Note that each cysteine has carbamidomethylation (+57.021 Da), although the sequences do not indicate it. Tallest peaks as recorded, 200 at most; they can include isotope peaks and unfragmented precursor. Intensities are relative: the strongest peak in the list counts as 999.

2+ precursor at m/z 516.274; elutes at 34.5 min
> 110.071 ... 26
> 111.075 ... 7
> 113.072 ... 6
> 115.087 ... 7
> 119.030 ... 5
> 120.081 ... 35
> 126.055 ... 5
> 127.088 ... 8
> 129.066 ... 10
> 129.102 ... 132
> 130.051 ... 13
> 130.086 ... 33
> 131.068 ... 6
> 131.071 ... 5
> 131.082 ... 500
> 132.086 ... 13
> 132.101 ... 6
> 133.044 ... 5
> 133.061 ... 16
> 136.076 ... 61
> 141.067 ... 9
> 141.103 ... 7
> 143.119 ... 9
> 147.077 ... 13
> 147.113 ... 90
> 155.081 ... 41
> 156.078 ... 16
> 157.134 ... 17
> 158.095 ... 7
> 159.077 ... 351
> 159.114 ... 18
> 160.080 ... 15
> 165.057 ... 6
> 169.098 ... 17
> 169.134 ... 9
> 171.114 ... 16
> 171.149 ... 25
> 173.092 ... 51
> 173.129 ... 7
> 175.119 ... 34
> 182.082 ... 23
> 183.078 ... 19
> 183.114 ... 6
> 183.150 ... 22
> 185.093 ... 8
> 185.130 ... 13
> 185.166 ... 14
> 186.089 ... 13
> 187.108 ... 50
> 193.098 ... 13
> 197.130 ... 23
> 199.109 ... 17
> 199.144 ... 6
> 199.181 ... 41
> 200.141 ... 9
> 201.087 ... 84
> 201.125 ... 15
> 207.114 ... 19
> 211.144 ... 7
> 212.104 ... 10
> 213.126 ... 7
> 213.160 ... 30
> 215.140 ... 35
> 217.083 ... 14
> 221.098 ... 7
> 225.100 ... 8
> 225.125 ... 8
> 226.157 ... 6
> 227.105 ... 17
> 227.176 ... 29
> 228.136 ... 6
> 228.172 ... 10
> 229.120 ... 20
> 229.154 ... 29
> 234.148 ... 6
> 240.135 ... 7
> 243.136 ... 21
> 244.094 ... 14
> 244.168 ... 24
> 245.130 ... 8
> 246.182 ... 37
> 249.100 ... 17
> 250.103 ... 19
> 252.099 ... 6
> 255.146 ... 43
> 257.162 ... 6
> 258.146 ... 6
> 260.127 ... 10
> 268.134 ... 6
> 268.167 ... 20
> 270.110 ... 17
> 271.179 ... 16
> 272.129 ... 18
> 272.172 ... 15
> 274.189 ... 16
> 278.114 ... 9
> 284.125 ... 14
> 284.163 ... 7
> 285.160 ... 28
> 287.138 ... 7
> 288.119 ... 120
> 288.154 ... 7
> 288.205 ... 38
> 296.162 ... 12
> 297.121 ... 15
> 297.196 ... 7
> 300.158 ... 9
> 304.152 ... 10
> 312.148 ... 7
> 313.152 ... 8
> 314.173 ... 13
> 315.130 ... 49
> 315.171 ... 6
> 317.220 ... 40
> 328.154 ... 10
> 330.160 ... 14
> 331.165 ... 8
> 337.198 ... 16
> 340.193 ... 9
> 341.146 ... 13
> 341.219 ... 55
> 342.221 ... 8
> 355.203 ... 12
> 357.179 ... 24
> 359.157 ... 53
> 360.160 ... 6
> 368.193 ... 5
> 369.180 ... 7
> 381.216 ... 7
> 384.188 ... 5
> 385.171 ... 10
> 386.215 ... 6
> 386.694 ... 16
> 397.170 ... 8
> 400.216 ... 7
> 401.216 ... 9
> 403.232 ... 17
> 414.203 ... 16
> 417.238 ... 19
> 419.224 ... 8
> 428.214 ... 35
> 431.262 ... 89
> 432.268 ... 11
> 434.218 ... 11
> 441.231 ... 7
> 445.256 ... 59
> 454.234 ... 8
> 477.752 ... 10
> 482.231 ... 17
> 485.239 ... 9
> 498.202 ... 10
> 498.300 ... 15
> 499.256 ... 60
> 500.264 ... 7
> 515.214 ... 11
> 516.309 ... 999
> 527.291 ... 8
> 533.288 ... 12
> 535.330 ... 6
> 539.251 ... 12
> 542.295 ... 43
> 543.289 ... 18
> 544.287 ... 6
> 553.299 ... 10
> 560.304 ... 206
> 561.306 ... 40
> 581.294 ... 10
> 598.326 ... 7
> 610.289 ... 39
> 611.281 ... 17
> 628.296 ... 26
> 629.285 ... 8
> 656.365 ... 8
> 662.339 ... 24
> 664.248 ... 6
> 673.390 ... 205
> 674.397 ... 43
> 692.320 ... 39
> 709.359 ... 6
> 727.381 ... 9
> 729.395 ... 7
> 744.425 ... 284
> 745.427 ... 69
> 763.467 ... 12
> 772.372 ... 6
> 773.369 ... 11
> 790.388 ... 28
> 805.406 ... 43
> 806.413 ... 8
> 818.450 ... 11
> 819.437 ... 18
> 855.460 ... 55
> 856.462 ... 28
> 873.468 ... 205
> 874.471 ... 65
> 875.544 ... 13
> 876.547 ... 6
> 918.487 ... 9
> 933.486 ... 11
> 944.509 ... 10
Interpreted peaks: 147.113 [y(1)] | 246.182 [y(2)] | 317.220 [y(3)] | 431.262 [y(4)] | 560.304 [y(5)] | 673.390 [y(6)] | 337.198 [y(6)^2+] | 744.425 [y(7)] | 873.468 [y(8)] | 944.509 [y(9)] | 159.077 [b(2)] | 288.119 [b(3)] | 359.157 [b(4)] | 129.102 [y(1)-H2O] | 130.086 [y(1)-NH3] | 228.172 [y(2)-H2O] | 229.154 [y(2)-NH3] | 542.295 [y(5)-H2O] | 656.365 [y(6)-NH3] | 855.460 [y(8)-H2O] | 141.067 [b(2)-H2O] | 270.110 [b(3)-H2O] | 341.146 [b(4)-H2O] | 454.234 [b(5)-H2O] | 131.082 [a(2)] | 260.127 [a(3)] | 143.119 [int AV-CO] | 157.134 [int AI-CO] | 171.114 [int AV] | 173.092 [int AE-CO] | 183.078 [int AE-H2O] | 185.130 [int AI] | 186.089 [int NA] | 201.087 [int AE] | 215.140 [int IE-CO] | 225.125 [int IE-H2O] | 243.136 [int IE] | 244.094 [int EN] | 296.162 [int EAI-H2O] | 297.121 [int ENA-H2O] | 314.173 [int EAI] | 315.130 [int ENA] | 357.179 [int IEN] | 428.214 [int AIEN] | 132.086 [a(2) M+1] | 160.080 [b(2) M+1] | 360.160 [b(4) M+1] | 432.268 [y(4) M+1] | 561.306 [y(5) M+1] | 674.397 [y(6) M+1] | 745.427 [y(7) M+1] | 856.462 [y(8)-H2O M+1] | 874.471 [y(8) M+1]
Sequence: SAEAIENAVK [secure]
Chemical formula: C43H74N12O17
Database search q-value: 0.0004
Protein: Parvalbumin (pvalb9, Q800A1)
Species: Danio rerio
Precursor neutral mass: 1030.533 Da
Peptide ends: one end was not made by the enzyme
Stretches of unproven order: none

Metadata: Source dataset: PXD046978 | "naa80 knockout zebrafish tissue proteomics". Sample: Danio rerio. Zebrafish carrying CRISPR knockout alleles of naa80, the actin N-terminal acetyltransferase, were used to test whether Naa80 acetylates actins in vivo. Skeletal muscle, heart and gut from wild-type, heterozygous and homozygous (two allele) adult fish were analysed by shotgun proteomics to read actin N-terminal acetylation status. Tissue lysis in NP-40 buffer, reduction/alkylation, protein aggregation capture on magnetic beads, trypsin/LysC digestion, C18 desalting; nanoLC 50 cm C18, 195 min gradient, Orbitrap Exploris 480 DDA Top15 HCD. Conditions of this sample: material: gut; genotype: wild type. Peptides were produced with trypsin as the protease. Tandem mass spectra were obtained on Orbitrap Exploris 480 by means of HCD fragmentation.